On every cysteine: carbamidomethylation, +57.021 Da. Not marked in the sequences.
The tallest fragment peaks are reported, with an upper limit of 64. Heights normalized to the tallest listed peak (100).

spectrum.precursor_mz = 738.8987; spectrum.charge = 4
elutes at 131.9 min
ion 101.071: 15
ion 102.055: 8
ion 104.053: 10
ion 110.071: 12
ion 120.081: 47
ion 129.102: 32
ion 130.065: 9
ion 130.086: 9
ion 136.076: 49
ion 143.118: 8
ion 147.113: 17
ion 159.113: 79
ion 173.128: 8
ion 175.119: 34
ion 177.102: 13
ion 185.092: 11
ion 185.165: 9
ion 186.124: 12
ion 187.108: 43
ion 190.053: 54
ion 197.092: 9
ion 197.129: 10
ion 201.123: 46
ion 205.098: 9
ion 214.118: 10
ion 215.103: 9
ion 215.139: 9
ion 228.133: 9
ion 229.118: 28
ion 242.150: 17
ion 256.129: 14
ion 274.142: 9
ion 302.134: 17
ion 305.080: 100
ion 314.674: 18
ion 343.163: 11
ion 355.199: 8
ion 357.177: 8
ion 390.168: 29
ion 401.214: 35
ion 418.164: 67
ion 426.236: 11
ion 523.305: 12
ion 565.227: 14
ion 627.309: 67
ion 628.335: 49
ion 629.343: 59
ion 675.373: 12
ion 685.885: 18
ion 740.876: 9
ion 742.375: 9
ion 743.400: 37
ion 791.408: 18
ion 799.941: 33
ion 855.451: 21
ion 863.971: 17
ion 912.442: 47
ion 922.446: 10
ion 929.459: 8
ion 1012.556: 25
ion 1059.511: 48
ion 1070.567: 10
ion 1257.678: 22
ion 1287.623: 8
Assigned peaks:
* 147.113 = y1 +K
* 523.305 = y9^2
* 1257.678 = y11 +PD
* 629.343 = y11^2
* 685.885 = y12^2 +I
* 743.400 = y13^2 +D
* 799.941 = y14^2 +I
* 863.971 = y15^2 +Q
* 1012.556 = y18^2 +PSL
* 675.373 = y18^3
* 187.108 = b2 +SV
* 274.142 = b3 +S
* 929.459 = b9
* 129.102 = y1-18
* 130.086 = y1-17
* 855.451 = y15-17^2
* 256.129 = b3-18
* 355.199 = b4-18
* 159.113 = a2
* 302.134 = internal-SVD
* 343.163 = internal-DLN
* 357.177 = internal-QID
* 426.236 = internal-PSLQ
* 101.071 = Imm-Q
* 102.055 = Imm-E
Ranking:
- SVSVDLNVDPSLQIDIPDALSERDKVK, 90%
Modified residues: none
Intensity explained: 36%
Cleavages seen: 10 of 26
Organism: Homo sapiens
Neutral mass: 2951.566 Da

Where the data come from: The biological source of the sample is Homo sapiens. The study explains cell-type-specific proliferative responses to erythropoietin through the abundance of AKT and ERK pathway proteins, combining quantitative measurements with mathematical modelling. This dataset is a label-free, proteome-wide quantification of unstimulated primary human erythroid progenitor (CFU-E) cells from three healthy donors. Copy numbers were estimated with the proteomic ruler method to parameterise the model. Sample details: strain: primary erythroid progenitor (CFU-E) cells; material: whole cell lysate; clinical group: healthy donor; treatment: unstimulated, growth factor deprived; method: label-free LC-MS/MS, Q Exactive. Digestion of the proteins employed trypsin. Fragmented using HCD.